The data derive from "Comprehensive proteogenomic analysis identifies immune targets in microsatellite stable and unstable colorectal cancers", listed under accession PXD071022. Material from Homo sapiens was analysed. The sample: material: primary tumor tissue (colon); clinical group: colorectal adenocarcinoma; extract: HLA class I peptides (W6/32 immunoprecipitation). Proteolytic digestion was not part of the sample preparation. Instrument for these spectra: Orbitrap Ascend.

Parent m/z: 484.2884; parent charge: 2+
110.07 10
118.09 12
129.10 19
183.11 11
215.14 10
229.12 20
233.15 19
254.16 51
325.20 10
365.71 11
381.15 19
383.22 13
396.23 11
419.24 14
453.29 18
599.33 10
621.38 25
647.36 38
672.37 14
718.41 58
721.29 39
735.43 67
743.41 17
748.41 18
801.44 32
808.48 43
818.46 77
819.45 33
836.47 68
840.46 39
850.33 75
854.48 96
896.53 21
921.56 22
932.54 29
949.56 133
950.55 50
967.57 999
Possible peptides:
1. APRKPANTL - 99%
Chemical formula: C42H74N14O12; Calculated mass: 966.5611 Da; Intensity explained: 64%; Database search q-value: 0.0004; Species: Homo sapiens; Order taken from the database: P2-R3, P5-A6
Identified fragments: y2-18 at 215.14 | y2 at 233.15 | b3 at 325.20 | b4 at 453.29 | b6 at 621.38 | b7-17 at 718.41 | b7 at 735.43 | a8 at 808.48 | b8-18 at 818.46 | b8-17 at 819.45 | b8 at 836.47 | y8 at 896.53 | precursor at 967.57